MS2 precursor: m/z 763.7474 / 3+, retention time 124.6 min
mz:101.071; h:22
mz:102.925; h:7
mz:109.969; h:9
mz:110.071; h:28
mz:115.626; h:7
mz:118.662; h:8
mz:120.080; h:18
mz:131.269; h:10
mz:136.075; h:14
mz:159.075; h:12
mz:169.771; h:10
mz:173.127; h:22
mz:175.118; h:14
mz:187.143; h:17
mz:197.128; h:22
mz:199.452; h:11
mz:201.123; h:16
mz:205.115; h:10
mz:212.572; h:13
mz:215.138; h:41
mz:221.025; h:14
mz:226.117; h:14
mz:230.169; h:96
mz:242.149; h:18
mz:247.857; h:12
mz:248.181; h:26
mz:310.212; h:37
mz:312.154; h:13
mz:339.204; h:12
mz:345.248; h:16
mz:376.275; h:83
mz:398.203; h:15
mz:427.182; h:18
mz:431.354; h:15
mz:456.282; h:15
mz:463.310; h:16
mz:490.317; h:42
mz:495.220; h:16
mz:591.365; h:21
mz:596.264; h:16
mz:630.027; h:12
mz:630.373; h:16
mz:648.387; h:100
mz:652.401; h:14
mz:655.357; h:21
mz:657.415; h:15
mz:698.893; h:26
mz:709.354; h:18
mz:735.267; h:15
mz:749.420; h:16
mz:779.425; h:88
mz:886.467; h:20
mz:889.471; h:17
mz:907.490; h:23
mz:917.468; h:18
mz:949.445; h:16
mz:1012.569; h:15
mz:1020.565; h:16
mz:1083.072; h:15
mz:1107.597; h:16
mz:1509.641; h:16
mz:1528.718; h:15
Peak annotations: y1+ at 376.275 | y2+ at 490.317 | y3+ at 591.365 | y4+ at 648.387 | y5+ at 779.425 | y6+ at 907.490 | y7+ at 1020.565 | y8+ at 1107.597 | b2+ at 215.138 | b4+ at 456.282 | b6+ at 652.401 | y4-H2O+ at 630.373 | y6-H2O+ at 889.471 | b2-H2O+ at 197.128 | b3-H2O+ at 310.212 | b7-H2O+ at 749.420 | a2+ at 187.143 | int GT at 159.075 | int IS-CO at 173.127 | int IS at 201.123 | int QP at 226.117 | int LQ at 242.149 | int PVD at 312.154 | int LQP at 339.204 | imm. Q at 101.071 | cleaved tag at 230.169
Candidates, best first: {"LTLQPVDNSTISLQMGTNK[+229.1629]": "99%"}
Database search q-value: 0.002 | Protein: Calponin (CNN3, A0ABI7Y7Y3) | Residues: 296-314 | Protein's organism: Felis catus | Observed mass: 2288.220 Da | Residues the ladder does not order: L1-T2, L3-Q4, P5-V6, D7-I11

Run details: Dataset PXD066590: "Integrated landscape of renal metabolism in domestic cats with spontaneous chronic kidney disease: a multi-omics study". The sample derives from Felis catus. The sample: material: kidney cortex. The protease here was trypsin. The instrument in this experiment was Orbitrap Fusion Lumos.